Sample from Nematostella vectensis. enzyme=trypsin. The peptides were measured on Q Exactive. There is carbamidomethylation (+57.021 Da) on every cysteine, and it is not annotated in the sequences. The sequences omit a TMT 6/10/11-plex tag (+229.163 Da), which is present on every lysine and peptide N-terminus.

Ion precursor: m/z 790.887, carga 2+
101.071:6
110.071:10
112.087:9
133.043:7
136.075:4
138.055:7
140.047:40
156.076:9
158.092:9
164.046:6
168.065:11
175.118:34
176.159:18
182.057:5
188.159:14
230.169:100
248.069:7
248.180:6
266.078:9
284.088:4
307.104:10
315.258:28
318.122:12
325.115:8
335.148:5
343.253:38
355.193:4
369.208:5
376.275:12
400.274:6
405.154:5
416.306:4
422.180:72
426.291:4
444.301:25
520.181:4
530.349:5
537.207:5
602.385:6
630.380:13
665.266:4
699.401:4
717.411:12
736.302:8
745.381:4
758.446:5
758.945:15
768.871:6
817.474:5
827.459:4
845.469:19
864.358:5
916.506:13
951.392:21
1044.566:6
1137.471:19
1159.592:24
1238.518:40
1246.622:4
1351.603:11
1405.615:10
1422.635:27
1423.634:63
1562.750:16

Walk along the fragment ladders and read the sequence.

Precursor (2+) at m/z 790.887: neutral mass 1579.759 Da.

With water plus a proton (19.018) as the starting point, the y ladder from the C-terminus reads:
y1 175.118: +156.100 = R
y2 335.148: +160.030 = C(+57.02)
y3 422.180: +87.032 = S
y4 537.207: +115.027 = D
y5 665.266: +128.059 = Q
y6 736.302: +71.036 = A
y7 864.358: +128.056 = Q
y8 951.392: +87.034 = S
y9 1137.471: +186.079 = W
y10 1238.518: +101.047 = T
Difference between MH+ and the last y ion: 342.25 = L/I with the terminal +229.16

b-ion ladder, read starting at the N-terminus, from a single proton (1.007):
b1 343.253: +342.246 = L/I with the terminal +229.16
b2 444.301: +101.048 = T
b3 630.380: +186.079 = W
b4 717.411: +87.031 = S
b5 845.469: +128.058 = Q
b6 916.506: +71.037 = A
b7 1044.566: +128.060 = Q
b8 1159.592: +115.026 = D
b9 1246.622: +87.030 = S
Between the last b ion and the whole peptide (MH+ - H2O): 316.13 = perhaps C(+57.02) + R (order unknown)

The peptide in the match is LTWSQAQDSCR, at 1579.762 Da by calculation. Note that the steps do not separate L from I.

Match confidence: 99%
Matched peaks: 230.169 tag ion, 422.180 y3, 1238.518 y10, 343.253 b1, 175.118 y1, 315.258 a1, 444.301 b2, 1159.592 b8, 951.392 y8, 1137.471 y9, 845.469 b5, 630.380 b3, 916.506 b6, 717.411 b4, 318.122 y2-NH3, 112.087 imm R-NH3, 158.092 y1-NH3, 736.302 y6, 133.043 imm C(cam), 248.069 int. SC, 1044.566 b7, 602.385 a3, 101.071 imm Q, 864.358 y7, 405.154 y3-NH3, 537.207 y4, 335.148 y2, 817.474 a5, 416.306 a2, 520.181 y4-NH3, 699.401 b4-H2O, 665.266 y5, 827.459 b5-H2O, 1246.622 b9, 426.291 b2-H2O